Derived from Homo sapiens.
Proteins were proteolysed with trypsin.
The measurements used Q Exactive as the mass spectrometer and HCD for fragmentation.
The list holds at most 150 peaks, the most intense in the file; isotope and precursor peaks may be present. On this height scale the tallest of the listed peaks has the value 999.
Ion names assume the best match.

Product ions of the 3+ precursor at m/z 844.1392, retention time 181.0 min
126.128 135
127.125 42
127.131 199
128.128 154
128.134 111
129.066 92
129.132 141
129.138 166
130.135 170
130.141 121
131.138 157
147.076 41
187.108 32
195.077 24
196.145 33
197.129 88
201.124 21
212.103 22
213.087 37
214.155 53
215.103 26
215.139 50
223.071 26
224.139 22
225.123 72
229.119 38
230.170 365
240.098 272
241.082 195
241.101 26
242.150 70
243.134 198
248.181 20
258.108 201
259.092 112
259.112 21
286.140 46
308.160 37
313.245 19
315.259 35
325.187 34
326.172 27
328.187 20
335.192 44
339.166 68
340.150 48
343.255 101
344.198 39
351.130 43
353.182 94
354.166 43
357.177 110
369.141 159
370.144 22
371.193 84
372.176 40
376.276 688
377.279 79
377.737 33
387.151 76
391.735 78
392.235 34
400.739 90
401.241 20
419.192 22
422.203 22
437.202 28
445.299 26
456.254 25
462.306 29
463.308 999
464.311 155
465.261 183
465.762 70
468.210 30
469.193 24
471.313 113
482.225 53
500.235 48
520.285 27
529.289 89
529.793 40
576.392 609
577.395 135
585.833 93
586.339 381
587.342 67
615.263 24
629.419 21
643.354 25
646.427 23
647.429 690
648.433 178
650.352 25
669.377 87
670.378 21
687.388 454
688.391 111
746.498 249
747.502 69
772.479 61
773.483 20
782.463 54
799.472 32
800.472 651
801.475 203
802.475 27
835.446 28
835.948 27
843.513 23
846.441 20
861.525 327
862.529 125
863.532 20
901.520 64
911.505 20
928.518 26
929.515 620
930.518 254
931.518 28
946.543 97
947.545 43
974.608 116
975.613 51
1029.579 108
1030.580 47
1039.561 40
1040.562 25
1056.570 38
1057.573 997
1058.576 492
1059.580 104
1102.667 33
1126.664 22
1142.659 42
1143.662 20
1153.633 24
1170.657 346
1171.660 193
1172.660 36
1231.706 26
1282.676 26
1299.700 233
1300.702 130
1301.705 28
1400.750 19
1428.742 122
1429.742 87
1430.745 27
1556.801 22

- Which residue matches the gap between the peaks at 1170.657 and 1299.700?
  A residue mass of 129.043, that of glutamate (E), matches the observed gap of 129.043.

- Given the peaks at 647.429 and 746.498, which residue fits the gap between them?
  The gap equals 99.069 and corresponds to valine (V), which has a residue mass of 99.068.

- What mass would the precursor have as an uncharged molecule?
  2529.396 Da, which is the difference m/z − 1.00728 multiplied by 3.

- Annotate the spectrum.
  tag reporter = 126.128 | tag reporter = 127.125 | tag reporter = 127.131 | tag reporter = 128.128 | tag reporter = 128.134 | tag reporter = 129.132 | tag reporter = 129.138 | tag reporter = 130.135 | tag reporter = 130.141 | tag reporter = 131.138 | int. DV-CO = 187.108 | int. TL-H2O = 197.129 | int. LS = 201.124 | int. QI-CO = 214.155 | int. DV = 215.103 | int. TL = 215.139 | int. LE-H2O = 225.123 | int. LD = 229.119 | whole tag = 230.170 | int. EQ-H2O = 240.098 | int. EE-H2O = 241.082 | int. EQ-H2O isotope = 241.101 | int. QI = 242.150 | int. LE = 243.134 | int. EQ = 258.108 | int. EE = 259.092 | int. EQ isotope = 259.112 | int. DVA = 286.140 | a(1) = 315.259 | int. LDV = 328.187 | b(1) = 343.255 | int. LEQ-H2O = 353.182 | int. IEE-H2O = 354.166 | int. QLD = 357.177 | int. EEQ-H2O = 369.141 | int. EEQ-H2O isotope = 370.144 | int. LEQ = 371.193 | int. IEE = 372.176 | y(1) = 376.276 | y(1) isotope = 377.279 | int. EEQ = 387.151 | y(2)-H2O = 445.299 | y(2) = 463.308 | y(2) isotope = 464.311 | b(2) = 471.313 | int. EQIE = 500.235 | y(3) = 576.392 | y(3) isotope = 577.395 | b(3) = 586.339 | b(3) isotope = 587.342 | y(4)-H2O = 629.419 | y(4) = 647.429 | y(4) isotope = 648.433 | b(4)-H2O = 669.377 | b(4)-H2O isotope = 670.378 | b(4) = 687.388 | b(4) isotope = 688.391 | y(5) = 746.498 | y(5) isotope = 747.502 | a(5) = 772.479 | a(5) isotope = 773.483 | b(5)-H2O = 782.463 | b(5) = 800.472 | b(5) isotope = 801.475 | b(5) 2nd isotope = 802.475 | y(6) = 861.525 | y(6) isotope = 862.529 | y(6) 2nd isotope = 863.532 | a(6) = 901.520 | b(6)-H2O = 911.505 | b(6) = 929.515 | b(6) isotope = 930.518 | b(6) 2nd isotope = 931.518 | y(7) = 974.608 | y(7) isotope = 975.613 | a(7) = 1029.579 | a(7) isotope = 1030.580 | b(7)-H2O = 1039.561 | b(7)-H2O isotope = 1040.562 | b(7) = 1057.573 | b(7) isotope = 1058.576 | b(7) 2nd isotope = 1059.580 | y(8) = 1102.667 | a(8) = 1142.659 | a(8) isotope = 1143.662 | b(8)-NH3 = 1153.633 | b(8) = 1170.657 | b(8) isotope = 1171.660 | b(8) 2nd isotope = 1172.660 | y(9) = 1231.706 | b(9)-NH3 = 1282.676 | b(9) = 1299.700 | b(9) isotope = 1300.702 | b(9) 2nd isotope = 1301.705 | a(10) = 1400.750 | b(10) = 1428.742 | b(10) isotope = 1429.742 | b(10) 2nd isotope = 1430.745 | b(11) = 1556.801

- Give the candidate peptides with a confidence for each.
  (+229.16)-LQDTLEQIEEQLDVALSK(+229.16), probability 99%

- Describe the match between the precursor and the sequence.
  Theoretical m/z = 844.1387, thus error = +0.6 ppm.

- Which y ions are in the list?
  y1, y2, y3, y4, y5, y6, y7, y8 and y9.